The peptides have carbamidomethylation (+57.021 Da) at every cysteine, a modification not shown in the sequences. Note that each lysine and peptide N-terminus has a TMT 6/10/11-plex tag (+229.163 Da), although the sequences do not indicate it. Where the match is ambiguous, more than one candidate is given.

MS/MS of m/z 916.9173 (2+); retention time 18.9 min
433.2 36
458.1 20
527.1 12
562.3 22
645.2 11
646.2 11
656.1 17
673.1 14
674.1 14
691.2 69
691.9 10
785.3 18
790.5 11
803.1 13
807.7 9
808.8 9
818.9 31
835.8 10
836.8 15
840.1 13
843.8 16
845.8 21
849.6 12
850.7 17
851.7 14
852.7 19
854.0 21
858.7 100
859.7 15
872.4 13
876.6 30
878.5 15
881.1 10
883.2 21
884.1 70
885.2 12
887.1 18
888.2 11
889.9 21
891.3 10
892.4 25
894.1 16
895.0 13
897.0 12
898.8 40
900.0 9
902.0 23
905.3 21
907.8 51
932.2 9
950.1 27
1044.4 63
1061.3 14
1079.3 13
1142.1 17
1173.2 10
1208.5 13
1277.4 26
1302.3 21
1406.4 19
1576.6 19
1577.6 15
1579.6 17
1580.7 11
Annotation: y(2) +GK 433.2, y(3) +E 562.3, y(4) +E 691.2, y(7) +SGD 950.1, y(8) +E 1079.3, y(9) +E 1208.5, b(2) +VE 458.1, b(5) +S(ph)EE 883.2, b(8) +SGD 1142.1, y(4)-H2O 673.1, y(7)-H2O 932.2, y(8)-H2O 1061.3, y(10)-H3PO4 1277.4, y(11)-H3PO4 1406.4, b(3)-H3PO4 527.1, b(4)-H3PO4 656.1, b(5)-H3PO4 785.3, b(8)-H3PO4 1044.4, b(10)-H3PO4 1302.3, p-H2O²⁺ 907.8
Rank 1: VES(ph)EESGDEEGK - 0.95
Modified residues: phosphorylation on S3
Chemical formula: C66[13C]8H120N15[15N]2O34P
Error: +3.8 ppm
Bonds covered: 7 of 11
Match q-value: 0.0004
From protein: Protein phosphatase 1 regulatory subunit 7 (Ppp1r7, Q3UM45)
Location: 22-33
Neutral mass: 1831.820 Da
Stretches of unproven order: V1-E2, S6-D8, G11-K12

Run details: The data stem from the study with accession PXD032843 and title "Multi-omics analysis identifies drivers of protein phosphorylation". Origin (species): Mus musculus. Conditions of this sample: strain: Collaborative Cross strains (mixed in multiplex); material: liver; treatment: fasted 6 hours; extract: Fe-NTA phosphopeptide enrichment; multiplexed samples: male and female mice of 58 Collaborative Cross strains plus pooled reference. Enzymatic digestion was performed using trypsin. Precursors were fragmented using CID. Fragments were measured at unit resolution, so match them within 0.5 m/z.